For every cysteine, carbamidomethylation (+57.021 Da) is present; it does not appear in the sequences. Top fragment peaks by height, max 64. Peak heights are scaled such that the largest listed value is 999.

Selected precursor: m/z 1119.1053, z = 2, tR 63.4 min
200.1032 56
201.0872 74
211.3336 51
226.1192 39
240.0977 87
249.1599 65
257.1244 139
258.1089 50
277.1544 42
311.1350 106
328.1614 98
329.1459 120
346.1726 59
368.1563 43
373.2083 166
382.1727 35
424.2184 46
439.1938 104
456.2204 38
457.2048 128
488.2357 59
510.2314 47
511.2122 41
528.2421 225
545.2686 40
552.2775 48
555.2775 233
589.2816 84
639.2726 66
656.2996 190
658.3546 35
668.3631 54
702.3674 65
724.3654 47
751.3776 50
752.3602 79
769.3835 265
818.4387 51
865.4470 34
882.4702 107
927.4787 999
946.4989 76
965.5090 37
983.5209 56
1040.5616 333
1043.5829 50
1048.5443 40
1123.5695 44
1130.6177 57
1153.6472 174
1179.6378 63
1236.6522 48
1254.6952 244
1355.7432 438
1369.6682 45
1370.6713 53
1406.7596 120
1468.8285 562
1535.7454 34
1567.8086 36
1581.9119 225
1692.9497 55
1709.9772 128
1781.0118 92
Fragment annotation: 373.2083 [y3], 488.2357 [y4], 589.2816 [y5], 702.3674 [y6], 927.4787 [y8], 1040.5616 [y9], 1153.6472 [y10], 1254.6952 [y11], 1355.7432 [y12], 1468.8285 [y13], 1581.9119 [y14], 1709.9772 [y15], 1781.0118 [y16], 201.0872 [b2], 329.1459 [b3], 457.2048 [b4], 528.2421 [b5], 656.2996 [b6], 769.3835 [b7], 882.4702 [b8], 983.5209 [b9], 1692.9497 [y15-NH3], 311.1350 [b3-H2O], 439.1938 [b4-H2O], 510.2314 [b5-H2O], 511.2122 [b5-NH3], 639.2726 [b6-NH3], 751.3776 [b7-H2O], 752.3602 [b7-NH3], 865.4470 [b8-NH3], 965.5090 [b9-H2O], 1179.6378 [b11-H2O], 200.1032 [internal QA], 226.1192 [internal PQ], 240.0977 [internal EQ-H2O], 257.1244 [internal QQ], 258.1089 [internal EQ], 328.1614 [internal QQA], 456.2204 [internal QQAQ], 555.2775 [internal PQLTD]
Proposed sequence: AEQQAQILTTLLPQLTDPEK
Certainty: very strong
PTMs: none; Formula: C98H165N25O34; Calculated monoisotopic mass: 2236.1951 Da; Intensity explained: 83%; Bonds covered: 15 of 19; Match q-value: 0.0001; Organism: Synechocystis sp.; Residues the ladder does not order: A1-E2, P13-Q14, P18-K20

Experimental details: Organism(s): Synechocystis sp. PCC 6803 substr. GT-I. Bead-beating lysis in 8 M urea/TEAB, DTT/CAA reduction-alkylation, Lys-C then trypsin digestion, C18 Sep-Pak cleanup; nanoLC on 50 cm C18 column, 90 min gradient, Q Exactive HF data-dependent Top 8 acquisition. Recorded for this sample: strain: PCC 6803 substrain GT-I; material: cells; medium: BG-11; setting: turbidostat photobioreactor, artificial day-night light regime, 7% CO2. Proteolysis was carried out with trypsin. The peptide ions were fragmented by HCD; the mass spectrometer was Q Exactive HF.